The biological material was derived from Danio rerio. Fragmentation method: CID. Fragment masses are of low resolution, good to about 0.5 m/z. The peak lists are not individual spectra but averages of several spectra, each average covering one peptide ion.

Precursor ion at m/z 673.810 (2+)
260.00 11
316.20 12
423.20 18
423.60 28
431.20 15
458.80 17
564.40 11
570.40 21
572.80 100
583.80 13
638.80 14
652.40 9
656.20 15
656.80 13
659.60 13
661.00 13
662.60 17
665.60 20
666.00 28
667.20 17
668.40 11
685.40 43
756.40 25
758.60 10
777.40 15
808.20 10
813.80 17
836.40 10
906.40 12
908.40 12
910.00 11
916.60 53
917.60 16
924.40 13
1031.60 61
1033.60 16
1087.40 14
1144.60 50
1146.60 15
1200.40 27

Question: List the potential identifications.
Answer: AMLDC[Carbamidomethyl]ADFYIK, secure, 99%

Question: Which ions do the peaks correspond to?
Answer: 316.20 [b3]; 423.20 [y3]; 431.20 [b4]; 458.80 [y7++]; 570.40 [y4]; 572.80 [y9++]; 685.40 [y5]; 756.40 [y6]; 777.40 [b7]; 906.40 [b8-H2O]; 916.60 [y7]; 917.60 [y7 iso1]; 924.40 [b8]; 1031.60 [y8]; 1087.40 [b9]; 1144.60 [y9]; 1200.40 [b10]

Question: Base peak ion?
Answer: m/z 572.80 is assigned as y9++, that is, the last 9 residues (LDCADFYIK), charge 2+.

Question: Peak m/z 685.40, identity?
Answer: The annotation at m/z 685.40 is y5, which stands for the last 5 residues (DFYIK), charge 1+.

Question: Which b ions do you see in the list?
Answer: b3, b4, b7, b8, b9 and b10.